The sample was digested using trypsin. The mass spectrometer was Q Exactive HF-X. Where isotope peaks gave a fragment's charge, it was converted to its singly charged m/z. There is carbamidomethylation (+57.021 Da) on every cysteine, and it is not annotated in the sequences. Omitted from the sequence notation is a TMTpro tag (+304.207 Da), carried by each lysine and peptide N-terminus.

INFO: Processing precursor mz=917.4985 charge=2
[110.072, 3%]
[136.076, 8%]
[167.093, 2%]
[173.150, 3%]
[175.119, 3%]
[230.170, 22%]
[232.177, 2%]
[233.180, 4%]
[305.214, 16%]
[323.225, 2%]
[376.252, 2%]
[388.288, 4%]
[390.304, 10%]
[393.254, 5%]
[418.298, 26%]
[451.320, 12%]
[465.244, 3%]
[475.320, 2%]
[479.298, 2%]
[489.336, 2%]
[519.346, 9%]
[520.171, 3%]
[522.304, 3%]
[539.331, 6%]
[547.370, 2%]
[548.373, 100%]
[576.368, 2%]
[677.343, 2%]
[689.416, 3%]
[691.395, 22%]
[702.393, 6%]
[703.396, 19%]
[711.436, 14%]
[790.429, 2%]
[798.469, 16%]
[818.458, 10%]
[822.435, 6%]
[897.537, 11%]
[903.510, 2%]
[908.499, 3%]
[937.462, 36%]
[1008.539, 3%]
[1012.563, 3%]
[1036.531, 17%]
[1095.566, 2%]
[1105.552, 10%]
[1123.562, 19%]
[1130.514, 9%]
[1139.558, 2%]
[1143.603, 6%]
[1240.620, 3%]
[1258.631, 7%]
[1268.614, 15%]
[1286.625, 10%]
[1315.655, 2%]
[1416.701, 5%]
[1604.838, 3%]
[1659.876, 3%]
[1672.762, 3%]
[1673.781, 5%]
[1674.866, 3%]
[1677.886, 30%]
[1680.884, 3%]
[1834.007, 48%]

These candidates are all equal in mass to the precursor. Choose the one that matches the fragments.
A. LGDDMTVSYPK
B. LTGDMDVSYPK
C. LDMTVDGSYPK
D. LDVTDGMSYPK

(B)
Matched ions (b and y): 12 for A, 19 for B, 9 for C and 9 for D.

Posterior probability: 0.99
Fragment matches: 548.373 -> y2 | 937.462 -> b6 | 418.298 -> b1 | 691.395 -> b4 | 1123.562 -> b8 | 1036.531 -> b7 | 305.214 -> whole tag | 798.469 -> y4 | 1268.614 -> b9-H2O | 711.436 -> y3 | 451.320 -> y1 | 897.537 -> y5 | 1105.552 -> b8-H2O | 1286.625 -> b9 | 390.304 -> a1 | 519.346 -> b2 | 136.076 -> immonium Y | 1258.631 -> y8 | 1143.603 -> y7 | 822.435 -> b5 | 1416.701 -> y10 | 1012.563 -> y6 | 1240.620 -> y8-H2O | 1008.539 -> a7 | 908.499 -> parent-H2O 2+ | 1315.655 -> y9 | 576.368 -> b3 | 1095.566 -> a8